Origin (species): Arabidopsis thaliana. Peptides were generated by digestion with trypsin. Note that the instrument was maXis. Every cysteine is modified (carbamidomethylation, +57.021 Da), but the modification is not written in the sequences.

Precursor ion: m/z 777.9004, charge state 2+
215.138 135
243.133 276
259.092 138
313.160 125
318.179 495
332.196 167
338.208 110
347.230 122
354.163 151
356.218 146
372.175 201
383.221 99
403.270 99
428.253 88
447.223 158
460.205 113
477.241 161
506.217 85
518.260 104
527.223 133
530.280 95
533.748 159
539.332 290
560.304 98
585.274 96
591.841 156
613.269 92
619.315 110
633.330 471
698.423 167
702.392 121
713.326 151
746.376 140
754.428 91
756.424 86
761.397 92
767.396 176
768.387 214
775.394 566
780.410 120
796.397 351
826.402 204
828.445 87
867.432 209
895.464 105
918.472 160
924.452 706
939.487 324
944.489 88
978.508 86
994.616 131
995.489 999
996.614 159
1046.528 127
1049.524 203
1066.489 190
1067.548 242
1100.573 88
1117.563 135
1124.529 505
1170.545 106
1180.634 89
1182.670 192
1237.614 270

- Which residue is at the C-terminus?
  R, that is, arginine.

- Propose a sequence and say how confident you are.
  1) FGILEAGAYGVSQSR (firm)

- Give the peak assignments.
  318.179 -> b3+, 338.208 -> int ILE-H2O, 356.218 -> int ILE, 477.241 -> y4+, 560.304 -> b5+, 619.315 -> y12++, 633.330 -> y6+, 796.397 -> y7+, 867.432 -> y8+, 924.452 -> y9+, 995.489 -> y10+, 1124.529 -> y11+, 1237.614 -> y12+

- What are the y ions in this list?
  y4, y6, y7, y8, y9, y10, y11 and y12.